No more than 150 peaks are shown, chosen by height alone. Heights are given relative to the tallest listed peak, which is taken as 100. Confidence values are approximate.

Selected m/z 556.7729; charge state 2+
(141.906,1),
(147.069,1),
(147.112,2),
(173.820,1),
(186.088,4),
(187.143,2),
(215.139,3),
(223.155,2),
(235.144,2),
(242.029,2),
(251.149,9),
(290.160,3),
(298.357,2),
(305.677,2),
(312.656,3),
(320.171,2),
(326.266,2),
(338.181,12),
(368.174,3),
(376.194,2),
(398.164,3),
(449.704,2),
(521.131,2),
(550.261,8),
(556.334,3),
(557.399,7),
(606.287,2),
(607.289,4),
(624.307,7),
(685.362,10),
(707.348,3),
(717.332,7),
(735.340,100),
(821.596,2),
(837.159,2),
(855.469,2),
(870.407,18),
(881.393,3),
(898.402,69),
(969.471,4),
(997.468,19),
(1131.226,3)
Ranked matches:
- HLSPDGQYVP, probability 0.99
Modified residues: none
Elemental formula: C50H73N13O16
Calculated monoisotopic mass: 1111.5298 Da
Precursor mass error: +1.3 ppm
Share of listed intensity explained: 79%
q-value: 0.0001
From protein: Anterior gradient protein 2 homolog (AGR2, O95994)
Peptide ends: one end was not made by the enzyme
Order not fixed by the main ion series: H1-L2, P4-D5, G6-Q7
Fragment assignments: 186.088 [internal GQ] | 215.139 [y_2] | 223.155 [a_2] | 251.149 [b_2] | 320.171 [b_3-H2O] | 338.181 [b_3] | 368.174 [b_7(2+)] | 398.164 [internal PDGQ] | 449.704 [b_8(2+)] | 550.261 [b_5] | 707.348 [a_7] | 717.332 [b_7-H2O] | 735.340 [b_7] | 870.407 [a_8] | 898.402 [b_8] | 969.471 [a_9] | 997.468 [b_9]

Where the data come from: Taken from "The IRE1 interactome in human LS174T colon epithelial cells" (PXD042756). This one is from Homo sapiens. Sample conditions: strain: LS174T; material: colon epithelial cell line. Digestion of the proteins employed trypsin. The spectra were recorded on Q Exactive. Fragment peaks have been charge-reduced to 1+ wherever their charge could be determined.